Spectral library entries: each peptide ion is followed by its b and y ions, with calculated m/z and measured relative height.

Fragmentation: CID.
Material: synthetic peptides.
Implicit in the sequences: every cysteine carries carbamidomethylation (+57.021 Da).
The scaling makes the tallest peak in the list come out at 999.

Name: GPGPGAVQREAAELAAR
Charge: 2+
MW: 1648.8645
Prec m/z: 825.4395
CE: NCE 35
peak_mz & Height & annotation \\
246.156 & 44 & y2+ \\
309.156 & 22 & b4+ \\
317.193 & 24 & y3+ \\
366.177 & 43 & b5+ \\
430.277 & 395 & y4+ \\
437.214 & 40 & b6+ \\
475.246 & 30 & b10++ \\
493.773 & 24 & y9++ \\
536.283 & 77 & b7+ \\
546.283 & 30 & b12++ \\
559.320 & 66 & y5+ \\
607.336 & 55 & y11++ \\
610.805 & 146 & b13++ \\
630.357 & 133 & y6+ \\
642.855 & 138 & y12++ \\
664.341 & 49 & b8+ \\
667.347 & 145 & b14++ \\
671.365 & 71 & y13++ \\
701.394 & 447 & y7+ \\
719.892 & 370 & y14++ \\
738.384 & 137 & b16++ \\
748.402 & 999 & y15++ \\
796.929 & 408 & y16++ \\
820.442 & 9 & b9+ \\
830.437 & 117 & y8+ \\
949.485 & 284 & b10+ \\
986.538 & 41 & y9+ \\
1020.522 & 94 & b11+ \\
1091.559 & 119 & b12+ \\
1114.596 & 29 & y10+ \\
1213.665 & 38 & y11+ \\
1220.602 & 622 & b13+ \\
1284.702 & 2 & y12+ \\
1333.686 & 112 & b14+ \\
1341.723 & 10 & y13+ \\
1404.723 & 119 & b15+ \\
1438.776 & 17 & y14+ \\
1475.760 & 436 & b16+ \\
1495.798 & 2 & y15+ \\
END

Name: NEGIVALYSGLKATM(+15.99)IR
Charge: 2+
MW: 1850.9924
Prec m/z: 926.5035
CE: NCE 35
peak_mz & Height & annotation \\
288.203 & 16 & y2+ \\
301.114 & 92 & b3+ \\
414.198 & 52 & b4+ \\
435.238 & 20 & y3+ \\
453.266 & 19 & y8++ \\
513.267 & 20 & b5+ \\
536.286 & 119 & y4+ \\
578.313 & 43 & y10++ \\
584.304 & 66 & b6+ \\
607.323 & 209 & y5+ \\
634.855 & 54 & y11++ \\
670.374 & 144 & y12++ \\
697.388 & 83 & b7+ \\
709.388 & 12 & b14++ \\
719.908 & 234 & y13++ \\
735.418 & 195 & y6+ \\
776.450 & 117 & y14++ \\
804.961 & 307 & y15++ \\
839.448 & 53 & b16++ \\
848.502 & 146 & y7+ \\
860.451 & 134 & b8+ \\
869.482 & 69 & y16++ \\
905.524 & 999 & y8+ \\
947.483 & 73 & b9+ \\
992.556 & 422 & y9+ \\
1004.505 & 43 & b10+ \\
1117.589 & 140 & b11+ \\
1155.619 & 546 & y10+ \\
1245.684 & 79 & b12+ \\
1268.703 & 386 & y11+ \\
1316.721 & 155 & b13+ \\
1339.740 & 259 & y12+ \\
1417.769 & 21 & b14+ \\
1438.809 & 162 & y13+ \\
1551.893 & 23 & y14+ \\
1564.804 & 16 & b15+ \\
1608.914 & 7 & y15+ \\
1677.888 & 55 & b16+ \\
END

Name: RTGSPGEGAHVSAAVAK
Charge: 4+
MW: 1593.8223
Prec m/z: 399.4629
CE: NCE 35
peak_mz & Height & annotation \\
147.113 & 29 & y1+ \\
158.092 & 8 & b3++ \\
159.113 & 10 & y3++ \\
194.631 & 6 & y4++ \\
201.608 & 35 & b4++ \\
218.150 & 29 & y2+ \\
230.150 & 14 & y5++ \\
250.135 & 56 & b5++ \\
258.156 & 33 & b2+ \\
261.489 & 56 & y8+++ \\
273.666 & 3 & y6++ \\
278.646 & 126 & b6++ \\
285.168 & 26 & y9+++ \\
304.175 & 113 & y10+++ \\
315.178 & 89 & b3+ \\
317.218 & 25 & y3+ \\
317.486 & 25 & b10+++ \\
323.200 & 44 & y7++ \\
343.167 & 260 & b7++ \\
347.189 & 50 & y11+++ \\
366.196 & 25 & y12+++ \\
371.678 & 61 & b8++ \\
379.520 & 68 & b12+++ \\
388.255 & 123 & y4+ \\
391.730 & 292 & y8++ \\
402.210 & 11 & b4+ \\
403.199 & 28 & b13+++ \\
407.196 & 25 & b9++ \\
427.248 & 74 & y9++ \\
427.558 & 74 & y14+++ \\
455.759 & 904 & y10++ \\
459.293 & 158 & y5+ \\
475.726 & 69 & b10++ \\
480.248 & 43 & y16+++ \\
499.262 & 44 & b5+ \\
520.280 & 510 & y11++ \\
525.260 & 48 & b11++ \\
546.325 & 141 & y6+ \\
548.791 & 999 & y12++ \\
556.284 & 70 & b6+ \\
568.776 & 18 & b12++ \\
597.317 & 204 & y13++ \\
604.294 & 18 & b13++ \\
639.813 & 6 & b14++ \\
645.393 & 80 & y7+ \\
669.344 & 6 & y15++ \\
685.326 & 11 & b7+ \\
689.347 & 3 & b15++ \\
742.348 & 2 & b8+ \\
782.452 & 3 & y8+ \\
853.489 & 1 & y9+ \\
950.444 & 2 & b10+ \\
END

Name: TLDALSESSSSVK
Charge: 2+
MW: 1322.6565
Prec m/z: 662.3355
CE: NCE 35
peak_mz & Height & annotation \\
215.139 & 58 & b2+ \\
246.181 & 23 & y2+ \\
330.166 & 117 & b3+ \\
333.213 & 108 & y3+ \\
401.203 & 136 & b4+ \\
405.696 & 1 & y8++ \\
420.245 & 102 & y4+ \\
462.238 & 7 & y9++ \\
507.277 & 156 & y5+ \\
514.287 & 225 & b5+ \\
555.270 & 60 & y11++ \\
594.309 & 218 & y6+ \\
601.319 & 74 & b6+ \\
611.812 & 16 & y12++ \\
723.352 & 239 & y7+ \\
730.362 & 68 & b7+ \\
810.384 & 999 & y8+ \\
817.394 & 74 & b8+ \\
904.426 & 35 & b9+ \\
923.468 & 321 & y9+ \\
991.458 & 52 & b10+ \\
994.505 & 143 & y10+ \\
1078.490 & 28 & b11+ \\
1109.532 & 548 & y11+ \\
1177.558 & 60 & b12+ \\
1222.616 & 1 & y12+ \\
END

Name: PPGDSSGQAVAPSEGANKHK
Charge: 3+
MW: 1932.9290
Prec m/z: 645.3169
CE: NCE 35
peak_mz & Height & annotation \\
195.113 & 2 & b2+ \\
252.134 & 4 & b3+ \\
263.658 & 1 & y4++ \\
284.172 & 59 & y2+ \\
299.177 & 4 & y5++ \\
327.688 & 18 & y6++ \\
367.161 & 96 & b4+ \\
392.209 & 8 & y7++ \\
412.267 & 8 & y3+ \\
435.725 & 33 & y8++ \\
454.193 & 14 & b5+ \\
484.251 & 545 & y9++ \\
519.770 & 161 & y10++ \\
526.310 & 22 & y4+ \\
541.225 & 15 & b6+ \\
569.304 & 15 & y11++ \\
597.347 & 20 & y5+ \\
598.247 & 14 & b7+ \\
604.823 & 18 & y12++ \\
654.368 & 60 & y6+ \\
697.363 & 9 & y14++ \\
726.305 & 135 & b8+ \\
740.879 & 11 & y15++ \\
783.411 & 47 & y7+ \\
784.395 & 125 & y16++ \\
797.342 & 496 & b9+ \\
825.890 & 2 & b18++ \\
841.908 & 7 & y17++ \\
870.419 & 135 & y18++ \\
870.443 & 135 & y8+ \\
896.411 & 333 & b10+ \\
918.945 & 111 & y19++ \\
967.448 & 999 & b11+ \\
967.496 & 999 & y9+ \\
1038.533 & 151 & y10+ \\
1137.601 & 14 & y11+ \\
1151.533 & 7 & b13+ \\
1208.638 & 2 & y12+ \\
1280.575 & 13 & b14+ \\
1336.697 & 1 & y13+ \\
1337.597 & 3 & b15+ \\
1408.634 & 6 & b16+ \\
1522.677 & 7 & b17+ \\
END

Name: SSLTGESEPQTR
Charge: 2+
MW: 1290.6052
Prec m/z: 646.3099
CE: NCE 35
peak_mz & Height & annotation \\
276.167 & 27 & y2+ \\
288.155 & 30 & b3+ \\
359.180 & 1 & y6++ \\
389.203 & 120 & b4+ \\
404.225 & 14 & y3+ \\
423.701 & 3 & y7++ \\
446.225 & 24 & b5+ \\
452.212 & 6 & y8++ \\
501.278 & 999 & y4+ \\
502.736 & 145 & y9++ \\
559.278 & 297 & y10++ \\
575.267 & 116 & b6+ \\
602.794 & 12 & y11++ \\
630.321 & 229 & y5+ \\
662.299 & 42 & b7+ \\
717.353 & 570 & y6+ \\
791.342 & 302 & b8+ \\
846.395 & 159 & y7+ \\
888.395 & 8 & b9+ \\
903.417 & 547 & y8+ \\
1004.464 & 262 & y9+ \\
1016.453 & 29 & b10+ \\
1117.501 & 42 & b11+ \\
1117.548 & 42 & y10+ \\
END

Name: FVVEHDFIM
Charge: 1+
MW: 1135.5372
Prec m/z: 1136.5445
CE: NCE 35
peak_mz & Height & annotation \\
346.213 & 4 & b3+ \\
410.211 & 3 & y3+ \\
475.255 & 8 & b4+ \\
525.238 & 1 & y4+ \\
612.314 & 79 & b5+ \\
662.297 & 70 & y5+ \\
727.341 & 202 & b6+ \\
791.339 & 39 & y6+ \\
874.409 & 436 & b7+ \\
890.408 & 45 & y7+ \\
987.493 & 999 & b8+ \\
989.476 & 10 & y8+ \\
END

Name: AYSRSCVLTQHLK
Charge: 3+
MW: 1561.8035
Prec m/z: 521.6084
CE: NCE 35
peak_mz & Height & annotation \\
147.113 & 6 & y1+ \\
199.132 & 10 & y3++ \\
235.108 & 55 & b2+ \\
239.624 & 7 & b4++ \\
260.197 & 54 & y2+ \\
263.161 & 3 & y4++ \\
283.140 & 7 & b5++ \\
313.685 & 40 & y5++ \\
322.140 & 14 & b3+ \\
363.155 & 50 & b6++ \\
370.227 & 115 & y6++ \\
397.256 & 59 & y3+ \\
412.690 & 110 & b7++ \\
419.761 & 42 & y7++ \\
469.232 & 80 & b8++ \\
478.241 & 44 & b4+ \\
499.776 & 172 & y8++ \\
525.314 & 6 & y4+ \\
543.292 & 12 & y9++ \\
565.273 & 21 & b5+ \\
621.343 & 33 & y10++ \\
626.362 & 491 & y5+ \\
652.314 & 121 & b11++ \\
664.859 & 999 & y11++ \\
708.856 & 95 & b12++ \\
725.304 & 94 & b6+ \\
739.446 & 294 & y6+ \\
746.390 & 133 & y12++ \\
824.372 & 177 & b7+ \\
838.515 & 30 & y7+ \\
937.456 & 24 & b8+ \\
998.545 & 1 & y8+ \\
1038.504 & 6 & b9+ \\
1085.577 & 1 & y9+ \\
1166.562 & 6 & b10+ \\
1303.621 & 1 & b11+ \\
END

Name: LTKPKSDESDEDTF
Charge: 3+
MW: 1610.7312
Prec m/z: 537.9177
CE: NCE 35
peak_mz & Height & annotation \\
166.086 & 93 & y1+ \\
172.121 & 1 & b3++ \\
215.139 & 5 & b2+ \\
267.134 & 26 & y2+ \\
284.694 & 1 & b5++ \\
328.211 & 2 & b6++ \\
343.234 & 2 & b3+ \\
382.161 & 3 & y3+ \\
385.724 & 12 & b7++ \\
450.245 & 8 & b8++ \\
493.761 & 10 & b9++ \\
511.203 & 20 & y4+ \\
551.275 & 37 & b10++ \\
568.382 & 3 & b5+ \\
586.733 & 1 & y10++ \\
615.796 & 49 & b11++ \\
626.230 & 16 & y5+ \\
635.260 & 1 & y11++ \\
655.414 & 1 & b6+ \\
673.310 & 194 & b12++ \\
699.307 & 6 & y12++ \\
723.833 & 999 & b13++ \\
749.831 & 3 & y13++ \\
770.441 & 1 & b7+ \\
842.305 & 1 & y7+ \\
899.483 & 1 & b8+ \\
986.515 & 1 & b9+ \\
END

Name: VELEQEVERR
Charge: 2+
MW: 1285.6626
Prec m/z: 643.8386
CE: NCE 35
peak_mz & Height & annotation \\
229.118 & 88 & b2+ \\
331.220 & 243 & y2+ \\
342.202 & 44 & b3+ \\
408.720 & 262 & y6++ \\
460.263 & 12 & y3+ \\
471.245 & 41 & b4+ \\
473.241 & 59 & y7++ \\
529.783 & 999 & y8++ \\
556.783 & 6 & b9++ \\
559.331 & 107 & y4+ \\
594.304 & 54 & y9++ \\
599.304 & 65 & b5+ \\
688.374 & 18 & y5+ \\
728.346 & 64 & b6+ \\
816.432 & 28 & y6+ \\
827.415 & 39 & b7+ \\
945.475 & 16 & y7+ \\
956.457 & 71 & b8+ \\
1058.559 & 7 & y8+ \\
1112.558 & 145 & b9+ \\
END

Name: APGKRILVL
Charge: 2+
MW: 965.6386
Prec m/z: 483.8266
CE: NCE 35
peak_mz & Height & annotation \\
169.097 & 38 & b2+ \\
177.610 & 1 & b4++ \\
226.119 & 7 & b3+ \\
231.170 & 71 & y2+ \\
307.223 & 1 & y5++ \\
312.203 & 24 & b6++ \\
344.254 & 6 & y3+ \\
354.214 & 16 & b4+ \\
368.745 & 214 & b7++ \\
371.271 & 19 & y6++ \\
399.782 & 129 & y7++ \\
418.279 & 999 & b8++ \\
448.308 & 922 & y8++ \\
457.338 & 13 & y4+ \\
510.315 & 25 & b5+ \\
613.440 & 70 & y5+ \\
623.399 & 67 & b6+ \\
736.483 & 155 & b7+ \\
741.535 & 41 & y6+ \\
798.556 & 194 & y7+ \\
835.551 & 59 & b8+ \\
895.609 & 17 & y8+ \\
END

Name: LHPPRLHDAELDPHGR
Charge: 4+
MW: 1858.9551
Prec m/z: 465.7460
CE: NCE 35
peak_mz & Height & annotation \\
156.089 & 3 & y4+++ \\
175.119 & 17 & y1+ \\
185.103 & 39 & y3++ \\
194.431 & 4 & y5+++ \\
201.124 & 13 & b5+++ \\
223.132 & 36 & b4++ \\
232.126 & 43 & y6+++ \\
232.140 & 43 & y2+ \\
233.630 & 485 & y4++ \\
238.818 & 2 & b6+++ \\
251.150 & 265 & b2+ \\
275.140 & 2 & y7+++ \\
284.505 & 2 & b7+++ \\
291.143 & 13 & y5++ \\
301.182 & 3 & b5++ \\
337.161 & 9 & y9+++ \\
346.526 & 6 & b9+++ \\
347.685 & 20 & y6++ \\
348.203 & 20 & b3+ \\
357.724 & 9 & b6++ \\
369.199 & 64 & y3+ \\
389.540 & 5 & b10+++ \\
412.206 & 16 & y7++ \\
420.542 & 11 & y11+++ \\
426.254 & 17 & b7++ \\
427.235 & 40 & b11+++ \\
445.256 & 42 & b4+ \\
447.725 & 170 & y8++ \\
465.577 & 2 & b12+++ \\
472.576 & 7 & y12+++ \\
483.767 & 10 & b8++ \\
504.927 & 6 & y13+++ \\
505.239 & 6 & y9++ \\
519.286 & 20 & b9++ \\
537.278 & 999 & y14+++ \\
543.615 & 44 & b14+++ \\
562.622 & 30 & b15+++ \\
573.768 & 78 & y10++ \\
581.279 & 23 & y5+ \\
583.807 & 24 & b10++ \\
601.357 & 14 & b5+ \\
630.310 & 7 & y11++ \\
640.349 & 35 & b11++ \\
694.363 & 3 & y6+ \\
697.862 & 657 & b12++ \\
708.361 & 1 & y12++ \\
714.441 & 3 & b6+ \\
746.389 & 7 & b13++ \\
805.413 & 1 & y14++ \\
823.406 & 1 & y7+ \\
843.429 & 1 & b15++ \\
851.500 & 2 & b7+ \\
894.443 & 3 & y8+ \\
1009.470 & 2 & y9+ \\
1037.564 & 4 & b9+ \\
1146.529 & 6 & y10+ \\
END

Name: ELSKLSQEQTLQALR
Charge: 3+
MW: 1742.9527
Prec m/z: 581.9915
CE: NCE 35
peak_mz & Height & annotation \\
175.119 & 61 & y1+ \\
243.134 & 31 & b2+ \\
244.153 & 27 & y4++ \\
286.176 & 1 & b5++ \\
288.203 & 206 & y2+ \\
300.695 & 119 & y5++ \\
330.166 & 5 & b3+ \\
351.219 & 76 & y6++ \\
359.240 & 379 & y3+ \\
393.721 & 4 & b7++ \\
415.248 & 70 & y7++ \\
458.243 & 91 & b8++ \\
458.261 & 91 & b4+ \\
479.769 & 90 & y8++ \\
487.299 & 999 & y4+ \\
522.272 & 107 & b9++ \\
543.799 & 68 & y9++ \\
572.796 & 248 & b10++ \\
587.315 & 21 & y10++ \\
600.383 & 523 & y5+ \\
629.338 & 91 & b11++ \\
643.857 & 99 & y11++ \\
658.377 & 24 & b6+ \\
693.367 & 136 & b12++ \\
701.430 & 499 & y6+ \\
707.904 & 47 & y12++ \\
728.886 & 200 & b13++ \\
751.420 & 405 & y13++ \\
785.428 & 178 & b14++ \\
786.436 & 71 & b7+ \\
807.962 & 10 & y14++ \\
829.489 & 103 & y7+ \\
915.478 & 25 & b8+ \\
958.532 & 35 & y8+ \\
1043.537 & 18 & b9+ \\
1144.584 & 10 & b10+ \\
1257.668 & 5 & b11+ \\
END